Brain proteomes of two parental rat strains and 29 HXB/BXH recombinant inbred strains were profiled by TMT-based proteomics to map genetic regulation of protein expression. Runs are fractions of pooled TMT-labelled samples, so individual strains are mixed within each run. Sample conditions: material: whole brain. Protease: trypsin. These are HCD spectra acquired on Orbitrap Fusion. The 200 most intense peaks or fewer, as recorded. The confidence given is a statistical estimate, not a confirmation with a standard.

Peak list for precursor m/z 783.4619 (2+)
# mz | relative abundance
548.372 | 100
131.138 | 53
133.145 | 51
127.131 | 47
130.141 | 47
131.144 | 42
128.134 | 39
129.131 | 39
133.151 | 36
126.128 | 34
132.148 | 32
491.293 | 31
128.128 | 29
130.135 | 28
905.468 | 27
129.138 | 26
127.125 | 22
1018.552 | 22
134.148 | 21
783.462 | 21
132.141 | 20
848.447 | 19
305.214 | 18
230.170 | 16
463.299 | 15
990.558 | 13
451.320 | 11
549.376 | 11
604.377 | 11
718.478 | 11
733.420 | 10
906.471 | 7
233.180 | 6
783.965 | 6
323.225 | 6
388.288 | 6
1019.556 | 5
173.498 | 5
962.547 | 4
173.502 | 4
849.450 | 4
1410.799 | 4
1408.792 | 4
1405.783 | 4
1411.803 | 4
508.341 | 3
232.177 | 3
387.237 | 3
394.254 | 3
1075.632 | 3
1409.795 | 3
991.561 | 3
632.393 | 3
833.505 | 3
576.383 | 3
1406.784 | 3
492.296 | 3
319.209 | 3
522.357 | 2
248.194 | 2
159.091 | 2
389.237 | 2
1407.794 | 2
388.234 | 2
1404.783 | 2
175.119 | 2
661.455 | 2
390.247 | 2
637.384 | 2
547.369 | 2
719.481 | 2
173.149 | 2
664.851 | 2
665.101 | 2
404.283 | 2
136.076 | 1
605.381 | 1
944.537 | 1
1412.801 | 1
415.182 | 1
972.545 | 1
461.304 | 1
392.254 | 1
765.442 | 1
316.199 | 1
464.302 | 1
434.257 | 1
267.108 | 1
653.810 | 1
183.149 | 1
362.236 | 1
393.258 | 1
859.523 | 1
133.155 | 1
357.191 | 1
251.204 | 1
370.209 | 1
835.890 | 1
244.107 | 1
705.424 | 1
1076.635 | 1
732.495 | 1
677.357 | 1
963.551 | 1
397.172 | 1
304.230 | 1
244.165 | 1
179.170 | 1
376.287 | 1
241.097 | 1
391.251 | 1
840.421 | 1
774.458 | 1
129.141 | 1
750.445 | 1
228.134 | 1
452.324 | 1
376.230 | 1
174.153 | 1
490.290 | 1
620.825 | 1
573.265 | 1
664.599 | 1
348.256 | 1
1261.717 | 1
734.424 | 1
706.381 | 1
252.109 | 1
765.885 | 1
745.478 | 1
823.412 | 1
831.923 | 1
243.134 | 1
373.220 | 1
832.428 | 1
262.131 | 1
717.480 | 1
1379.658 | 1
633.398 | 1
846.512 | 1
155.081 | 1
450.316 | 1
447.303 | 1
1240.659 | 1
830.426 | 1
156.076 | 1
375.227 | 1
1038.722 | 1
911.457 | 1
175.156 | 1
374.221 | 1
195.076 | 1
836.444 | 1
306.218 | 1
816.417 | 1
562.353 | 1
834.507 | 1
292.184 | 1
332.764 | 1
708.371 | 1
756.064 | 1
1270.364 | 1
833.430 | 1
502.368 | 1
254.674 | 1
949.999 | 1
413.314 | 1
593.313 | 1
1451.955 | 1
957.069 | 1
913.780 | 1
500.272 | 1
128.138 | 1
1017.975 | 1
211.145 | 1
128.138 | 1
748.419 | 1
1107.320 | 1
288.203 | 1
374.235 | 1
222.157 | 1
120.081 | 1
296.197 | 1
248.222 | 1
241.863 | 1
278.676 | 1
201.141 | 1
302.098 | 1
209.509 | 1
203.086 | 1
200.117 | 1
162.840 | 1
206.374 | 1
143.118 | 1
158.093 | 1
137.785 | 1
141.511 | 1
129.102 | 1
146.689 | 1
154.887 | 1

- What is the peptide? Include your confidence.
  - (+304.21)-WIEDGIPK(+304.21) (prob. 99%)

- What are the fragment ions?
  {"126.128": "reporter ion", "127.125": "reporter ion", "127.131": "reporter ion", "128.128": "reporter ion", "128.134": "reporter ion", "128.138": "reporter ion", "128.138": "reporter ion", "129.131": "reporter ion", "129.138": "reporter ion", "129.141": "reporter ion", "130.135": "reporter ion", "130.141": "reporter ion", "131.138": "reporter ion", "131.144": "reporter ion", "132.141": "reporter ion", "132.148": "reporter ion", "133.145": "reporter ion", "133.151": "reporter ion", "133.155": "reporter ion", "134.148": "reporter ion", "159.091": "immonium W", "183.149": "internal IP-CO", "211.145": "internal IP", "243.134": "internal IE", "302.098": "internal EDG", "305.214": "cleaved tag", "306.218": "cleaved tag iso1", "415.182": "internal IEDG", "451.320": "y1", "452.324": "y1 iso1", "463.299": "a1", "464.302": "a1 iso1", "491.293": "b1", "492.296": "b1 iso1", "548.372": "y2", "549.376": "y2 iso1", "576.383": "a2", "604.377": "b2", "605.381": "b2 iso1", "661.455": "y3", "705.424": "a3", "718.478": "y4", "719.481": "y4 iso1", "733.420": "b3", "734.424": "b3 iso1", "774.458": "prec-H2O++", "783.462": "prec++", "783.965": "prec++ iso1", "833.505": "y5", "834.507": "y5 iso1", "848.447": "b4", "849.450": "b4 iso1", "905.468": "b5", "906.471": "b5 iso1", "944.537": "y6-H2O", "962.547": "y6", "963.551": "y6 iso1", "990.558": "a6", "991.561": "a6 iso1", "1018.552": "b6", "1019.556": "b6 iso1", "1075.632": "y7", "1076.635": "y7 iso1"}